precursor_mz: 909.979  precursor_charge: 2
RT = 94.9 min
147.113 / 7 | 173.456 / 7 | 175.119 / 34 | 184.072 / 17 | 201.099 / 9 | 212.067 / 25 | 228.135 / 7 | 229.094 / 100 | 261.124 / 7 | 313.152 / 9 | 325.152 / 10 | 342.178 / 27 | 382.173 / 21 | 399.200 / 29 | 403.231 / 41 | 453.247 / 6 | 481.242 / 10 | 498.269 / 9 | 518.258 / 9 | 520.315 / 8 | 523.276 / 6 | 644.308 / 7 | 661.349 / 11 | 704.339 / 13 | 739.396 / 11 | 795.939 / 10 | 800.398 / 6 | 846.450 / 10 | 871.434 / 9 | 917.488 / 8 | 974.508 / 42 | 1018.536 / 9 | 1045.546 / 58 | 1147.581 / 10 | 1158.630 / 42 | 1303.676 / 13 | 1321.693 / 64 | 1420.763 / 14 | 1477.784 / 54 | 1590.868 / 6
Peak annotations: [(175.119, "y1"), (403.231, "y3"), (518.258, "y4"), (704.339, "y5"), (846.450, "y6"), (917.488, "y7"), (974.508, "y8"), (1045.546, "y9"), (523.276, "y9^2+"), (1158.630, "y10"), (1321.693, "y11"), (661.349, "y11^2+"), (1420.763, "y12"), (1477.784, "y13"), (739.396, "y13^2+"), (1590.868, "y14"), (795.939, "y14^2+"), (229.094, "b2"), (342.178, "b3"), (399.200, "b4"), (498.269, "b5"), (1303.676, "y11-H2O"), (212.067, "b2-NH3"), (325.152, "b3-NH3"), (382.173, "b4-NH3"), (481.242, "b5-NH3"), (644.308, "b6-NH3"), (201.099, "a2"), (228.135, "internal NI")]
ID: NNIGVYLAGAK(+14.02)WDIDR
P(correct): 90%
Close rivals: n/a
Chemical formula: C82H127N23O24 | Theoretical neutral mass: 1817.9424 Da | Bonds covered: 13 of 15 | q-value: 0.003 | Taxon: Fusobacterium nucleatum | Measured neutral mass: 1817.943 Da

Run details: This sample is of Fusobacterium nucleatum subsp. nucleatum ATCC 23726 origin. Sample details: strain: ATCC 23726; material: cells; genome: NZ_CP028109.1. Digestion of the proteins employed trypsin. Instrument and fragmentation method: Orbitrap Fusion, HCD.